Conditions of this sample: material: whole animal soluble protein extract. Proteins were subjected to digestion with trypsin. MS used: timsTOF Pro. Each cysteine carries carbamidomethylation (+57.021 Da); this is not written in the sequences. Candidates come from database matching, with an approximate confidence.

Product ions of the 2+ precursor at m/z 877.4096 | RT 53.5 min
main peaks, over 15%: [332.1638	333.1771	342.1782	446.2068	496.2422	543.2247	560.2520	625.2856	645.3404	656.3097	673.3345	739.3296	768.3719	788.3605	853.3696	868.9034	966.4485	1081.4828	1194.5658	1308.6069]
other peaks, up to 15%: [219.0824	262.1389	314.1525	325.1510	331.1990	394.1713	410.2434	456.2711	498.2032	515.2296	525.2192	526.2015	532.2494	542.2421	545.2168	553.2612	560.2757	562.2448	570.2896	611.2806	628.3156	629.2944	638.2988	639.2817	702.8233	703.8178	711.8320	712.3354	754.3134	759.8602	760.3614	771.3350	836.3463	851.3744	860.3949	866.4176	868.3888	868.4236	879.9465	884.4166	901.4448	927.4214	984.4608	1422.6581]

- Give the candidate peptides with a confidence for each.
  SMLNNIDINNEYADK - 0.99

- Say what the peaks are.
  b2 = 219.0824; y2 = 262.1389; b3-H2O = 314.1525; b3 = 332.1638; y3 = 333.1771; int. LNN = 342.1782; b4 = 446.2068; y4 = 496.2422; b5-H2O = 542.2421; b5-NH3 = 543.2247; b5 = 560.2520; y5 = 625.2856; a6 = 645.3404; b6-NH3 = 656.3097; b6 = 673.3345; y12-H2O++ = 702.8233; y12++ = 711.8320; y12++ isotope = 712.3354; y6 = 739.3296; y13-NH3++ = 759.8602; a7 = 760.3614; y13++ = 768.3719; b7-NH3 = 771.3350; b7 = 788.3605; y7-NH3 = 836.3463; y7 = 853.3696; p-NH3++ = 868.9034; b8-NH3 = 884.4166; b8 = 901.4448; y8 = 966.4485; y9 = 1081.4828; y10 = 1194.5658; y11 = 1308.6069; y12 = 1422.6581

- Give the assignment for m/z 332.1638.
  What appears at m/z 332.1638 is b3, namely the first 3 residues (SML), charge 1+.

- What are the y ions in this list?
  y2, y3, y4, y5, y6, y7, y8, y9, y10, y11, y12 and y13.

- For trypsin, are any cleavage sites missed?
  Missed sites: 0.